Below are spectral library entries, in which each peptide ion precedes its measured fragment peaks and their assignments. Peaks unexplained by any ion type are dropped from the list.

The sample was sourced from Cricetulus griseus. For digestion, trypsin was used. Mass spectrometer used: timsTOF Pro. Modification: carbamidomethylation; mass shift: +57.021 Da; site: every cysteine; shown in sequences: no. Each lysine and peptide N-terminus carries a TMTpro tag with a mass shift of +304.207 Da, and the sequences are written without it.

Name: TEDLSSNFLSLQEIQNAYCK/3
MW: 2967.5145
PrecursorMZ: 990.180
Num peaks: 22
120.082 999 F immonium
136.076 200 Y immonium
451.318 192 y1
458.221 84 int. SLQE
611.347 555 y2
656.328 127 y8-H2O^2
774.413 925 y3
832.424 111 b5-H2O
845.449 443 y4
850.446 153 b5
937.490 133 b6
959.498 544 y5
1051.524 304 b7
1087.549 544 y6
1180.562 210 b8-H2O
1198.585 984 b8
1311.672 207 b9
1312.651 116 y8-NH3
1398.700 401 b10
1493.782 464 b11-H2O
1622.838 94 b12-NH3
2178.065 97 b17-NH3
How sure: firm